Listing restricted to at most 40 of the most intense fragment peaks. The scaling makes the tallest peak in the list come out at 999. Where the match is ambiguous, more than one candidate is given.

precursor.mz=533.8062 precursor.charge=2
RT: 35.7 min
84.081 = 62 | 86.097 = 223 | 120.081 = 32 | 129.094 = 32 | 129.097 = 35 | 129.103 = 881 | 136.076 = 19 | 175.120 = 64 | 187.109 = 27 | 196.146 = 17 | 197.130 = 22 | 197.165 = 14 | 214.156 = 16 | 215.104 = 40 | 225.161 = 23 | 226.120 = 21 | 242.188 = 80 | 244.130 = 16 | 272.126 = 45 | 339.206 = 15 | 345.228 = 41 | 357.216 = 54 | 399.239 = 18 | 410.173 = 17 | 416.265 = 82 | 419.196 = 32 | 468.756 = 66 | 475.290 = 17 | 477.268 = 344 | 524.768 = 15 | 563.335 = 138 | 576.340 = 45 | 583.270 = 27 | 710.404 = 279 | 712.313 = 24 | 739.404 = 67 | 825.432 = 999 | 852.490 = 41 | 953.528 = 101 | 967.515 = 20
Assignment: KLDKFYPR [80%] or LKDKFYPR [5%]
Neutral mass: 1065.598 Da
Explained peaks, assuming the first: imm K-NH3 84.081 | imm L/I 86.097 | imm F 120.081 | imm Y 136.076 | y1+ 175.120 | b2-NH3+ 225.161 | b2+ 242.188 | int(DK) 244.130 | b3-H2O+ 339.206 | b3+ 357.216 | y5+ 710.404 | y6+ 825.432
Looks chimeric with: VDIYTGTLGK, charge 2, m/z 533.79; its peaks: b2+ 215.104 | y5+ 475.290 | y6+ 576.340 | y7+ 739.404 | y8+ 852.490 | y9+ 967.515

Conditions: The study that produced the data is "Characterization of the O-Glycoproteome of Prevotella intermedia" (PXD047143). Sample from Prevotella intermedia ATCC 25611 = DSM 20706. Conditions of this sample: strain: ATCC 25611. Digestion: trypsin. The mass spectrometer used for acquisition was Orbitrap Fusion Lumos.